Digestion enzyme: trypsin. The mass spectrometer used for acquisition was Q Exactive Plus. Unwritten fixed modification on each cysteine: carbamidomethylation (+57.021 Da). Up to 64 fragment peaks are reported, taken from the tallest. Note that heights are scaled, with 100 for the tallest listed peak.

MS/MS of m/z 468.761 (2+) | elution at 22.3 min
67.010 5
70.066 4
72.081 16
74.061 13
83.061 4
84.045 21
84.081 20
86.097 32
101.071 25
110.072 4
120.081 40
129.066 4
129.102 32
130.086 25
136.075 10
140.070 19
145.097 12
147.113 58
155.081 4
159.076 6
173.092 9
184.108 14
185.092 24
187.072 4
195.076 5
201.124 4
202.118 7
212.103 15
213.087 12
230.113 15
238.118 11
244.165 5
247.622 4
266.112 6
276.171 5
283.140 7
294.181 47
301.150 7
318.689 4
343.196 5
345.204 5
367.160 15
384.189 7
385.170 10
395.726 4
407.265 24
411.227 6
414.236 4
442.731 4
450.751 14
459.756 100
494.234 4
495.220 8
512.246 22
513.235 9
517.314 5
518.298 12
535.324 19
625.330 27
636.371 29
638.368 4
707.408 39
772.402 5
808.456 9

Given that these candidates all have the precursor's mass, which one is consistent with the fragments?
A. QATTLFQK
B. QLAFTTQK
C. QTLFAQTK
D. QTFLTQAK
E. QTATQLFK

Result: E, QTATQLFK.

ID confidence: 0.99
Matched peaks: 459.756 = p-H2O++, 147.113 = y1, 294.181 = y2, 120.081 = F immonium, 707.408 = y6, 86.097 = L/I immonium, 129.102 = y1-H2O, 636.371 = y5, 625.330 = b6-H2O, 130.086 = y1-NH3, 101.071 = a1, 407.265 = y3, 512.246 = b5-H2O, 84.045 = Q-NH3 immonium, 84.081 = K-NH3 immonium, 535.324 = y4, 230.113 = b2, 212.103 = b2-H2O, 74.061 = T immonium, 518.298 = y4-NH3, 145.097 = int(TA-CO), 213.087 = b2-NH3, 385.170 = b4-NH3, 173.092 = int(TA), 808.456 = y7, 513.235 = b5-NH3, 384.189 = b4-H2O, 202.118 = a2, 301.150 = b3, 283.140 = b3-H2O, 772.402 = b7-H2O, 517.314 = y4-H2O, 343.196 = int(TQL), 276.171 = y2-H2O, 345.204 = y6-H2O++, 414.236 = int(ATQL), 395.726 = y7-H2O++, 318.689 = y5++, 155.081 = int(TA-H2O)